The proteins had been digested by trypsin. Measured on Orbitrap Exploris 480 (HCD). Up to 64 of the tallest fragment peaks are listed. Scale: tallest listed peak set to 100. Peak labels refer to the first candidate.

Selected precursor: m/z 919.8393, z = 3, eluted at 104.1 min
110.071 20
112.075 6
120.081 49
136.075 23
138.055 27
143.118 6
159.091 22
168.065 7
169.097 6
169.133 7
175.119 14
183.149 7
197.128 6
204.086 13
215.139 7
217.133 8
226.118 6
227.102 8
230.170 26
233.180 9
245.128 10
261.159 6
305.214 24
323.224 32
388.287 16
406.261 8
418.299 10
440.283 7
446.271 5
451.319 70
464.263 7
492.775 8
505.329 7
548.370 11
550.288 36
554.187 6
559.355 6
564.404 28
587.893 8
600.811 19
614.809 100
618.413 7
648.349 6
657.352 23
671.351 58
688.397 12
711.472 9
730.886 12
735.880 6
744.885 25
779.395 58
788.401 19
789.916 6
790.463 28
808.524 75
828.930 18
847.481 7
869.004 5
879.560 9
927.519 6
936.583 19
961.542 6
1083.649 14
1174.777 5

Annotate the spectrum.
451.32 [y1+ +K[TMTpro]] | 564.40 [y2+ +L] | 711.47 [y3+ +F] | 808.52 [y4+ +P] | 879.56 [y5+ +A] | 440.28 [y5++] | 936.58 [y6+ +G] | 1083.65 [y7+ +F] | 406.26 [b1+ +[TMTpro]-T] | 505.33 [b2+ +V] | 618.41 [b3+ +I] | 790.46 [b5+ +GD] | 927.52 [b6+ +H] | 464.26 [b6++] | 492.78 [b7++ +G] | 550.29 [b8++ +D] | 614.81 [b9++ +E] | 671.35 [b10++ +L] | 744.89 [b11++ +F] | 788.40 [b12++ +S] | 735.88 [b11-H2O++] | 779.40 [b12-H2O++] | 828.93 [b13-H2O++] | 169.10 [internal AP] | 217.13 [internal PF-CO] | 226.12 [internal GAP] | 245.13 [internal PF] | 261.16 [internal LF] | 110.07 [imm(H)] | 120.08 [imm(F)] | 305.21 [whole tag]

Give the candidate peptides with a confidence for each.
- [TMTpro]-TVIGDHGDELFSVFGAPFLK[TMTpro] [99%]

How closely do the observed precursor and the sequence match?
m/z calculated: 919.8418. Resulting error: -2.7 ppm.

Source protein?
Liver carboxylesterase 1 (CES1, P23141), residues 463 to 482.

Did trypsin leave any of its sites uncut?
None present.